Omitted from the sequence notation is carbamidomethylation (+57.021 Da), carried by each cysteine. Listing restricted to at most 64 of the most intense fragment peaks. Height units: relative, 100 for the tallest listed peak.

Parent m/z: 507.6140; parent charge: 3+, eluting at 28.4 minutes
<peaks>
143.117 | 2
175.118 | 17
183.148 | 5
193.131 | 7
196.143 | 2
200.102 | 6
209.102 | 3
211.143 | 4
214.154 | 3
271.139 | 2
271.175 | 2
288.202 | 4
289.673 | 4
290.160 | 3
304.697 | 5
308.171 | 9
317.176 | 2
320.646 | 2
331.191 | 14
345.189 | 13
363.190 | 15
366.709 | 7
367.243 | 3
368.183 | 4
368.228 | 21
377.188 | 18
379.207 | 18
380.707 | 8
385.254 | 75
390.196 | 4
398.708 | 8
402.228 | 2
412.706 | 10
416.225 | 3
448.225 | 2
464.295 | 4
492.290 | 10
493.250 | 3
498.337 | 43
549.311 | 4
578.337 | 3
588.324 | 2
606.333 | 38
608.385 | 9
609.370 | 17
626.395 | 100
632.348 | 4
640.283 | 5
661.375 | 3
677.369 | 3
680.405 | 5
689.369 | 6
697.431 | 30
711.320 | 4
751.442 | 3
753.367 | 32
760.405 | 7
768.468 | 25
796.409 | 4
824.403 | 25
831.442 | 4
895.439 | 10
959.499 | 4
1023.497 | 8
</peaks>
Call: GIHAIGGM[Oxidation]AAQIPIR
Match confidence: 99%
Elemental formula: C66H113N21O18S
Mass error: -6.0 ppm
Bonds covered: 12 of 14
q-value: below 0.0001
Precursor neutral mass: 1519.820 Da
Fragment annotation: {"175.12": "y1", "288.20": "y2", "385.25": "y3", "193.13": "y3 2+", "498.34": "y4", "626.40": "y5", "697.43": "y6", "768.47": "y7", "308.17": "b3", "379.21": "b4", "492.29": "b5", "549.31": "b6", "606.33": "b7", "753.37": "b8", "377.19": "b8 2+", "824.40": "b9", "412.71": "b9 2+", "895.44": "b10", "448.23": "b10 2+", "1023.50": "b11", "271.18": "y2-NH3", "367.24": "y3-H2O", "368.23": "y3-NH3", "609.37": "y5-NH3", "680.41": "y6-NH3", "751.44": "y7-NH3", "290.16": "b3-H2O", "588.32": "b7-H2O", "689.37": "b8-CH4SO", "368.18": "b8-H2O 2+", "760.41": "b9-CH4SO", "831.44": "b10-CH4SO", "959.50": "b11-CH4SO", "143.12": "a2", "464.30": "a5", "578.34": "a7", "796.41": "a9", "183.15": "internal IP-CO", "200.10": "internal AQ", "209.10": "internal HA", "211.14": "internal IP", "271.14": "internal AAQ"}

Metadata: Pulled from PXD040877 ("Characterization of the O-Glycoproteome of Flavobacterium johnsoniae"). Species of origin: Flavobacterium johnsoniae UW101. Sample details: strain: UW101; material: soluble fraction; extract: SDS-PAGE gel bands, trypsin digest. Digestion enzyme: trypsin. Spectrometer: Orbitrap Fusion Lumos.